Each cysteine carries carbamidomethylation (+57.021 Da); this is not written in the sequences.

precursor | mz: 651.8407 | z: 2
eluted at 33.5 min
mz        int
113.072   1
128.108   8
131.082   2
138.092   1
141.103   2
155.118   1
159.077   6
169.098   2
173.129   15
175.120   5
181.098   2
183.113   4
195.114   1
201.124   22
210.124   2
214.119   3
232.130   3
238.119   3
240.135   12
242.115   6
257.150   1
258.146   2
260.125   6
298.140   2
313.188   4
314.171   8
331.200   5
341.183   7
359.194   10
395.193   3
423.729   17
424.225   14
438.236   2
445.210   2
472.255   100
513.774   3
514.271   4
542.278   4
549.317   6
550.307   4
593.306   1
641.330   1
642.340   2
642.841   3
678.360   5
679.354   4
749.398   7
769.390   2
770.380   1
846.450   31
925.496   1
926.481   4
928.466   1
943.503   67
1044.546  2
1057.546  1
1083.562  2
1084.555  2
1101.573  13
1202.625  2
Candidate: VTGTPPAEFVQR selected as M+1 (good, 90%)
Modifications: none
Theoretical neutral mass: 1300.6776 Da
Matched intensity: 85%
Protein match: Mitogen-activated protein kinase 12 (MAPK12, P53778)
Protein positions: 241-252
Species: Homo sapiens
Measured neutral mass: 1301.667 Da (M+1 peak)
Labelled peaks: 175.120: y1, 549.317: y4, 678.360: y5, 749.398: y6, 846.450: y7, 423.729: y7²⁺, 943.503: y8, 472.255: y8²⁺, 1044.546: y9, 1101.573: y10, 1202.625: y11, 201.124: b2, 258.146: b3, 359.194: b4, 925.496: y8-H2O, 926.481: y8-NH3, 513.774: y9-H2O²⁺, 514.271: y9-NH3²⁺, 1083.562: y10-H2O, 1084.555: y10-NH3, 593.306: y11-NH3²⁺, 183.113: b2-H2O, 240.135: b3-H2O, 341.183: b4-H2O, 438.236: b5-H2O, 173.129: a2, 331.200: a4, 642.340: precursor-H2O²⁺, 642.841: precursor-NH3²⁺, 131.082: int TG-CO, 141.103: int PA-CO, 159.077: int TG, 169.098: int PA, 195.114: int PP, 242.115: int TGT-H2O, 260.125: int TGT, 298.140: int PAE, 395.193: int PPAE, 445.210: int PAEF, 641.330: int PPAEFV

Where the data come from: Organism of origin: Homo sapiens. Digested with trypsin. The peptide ions were fragmented by HCD.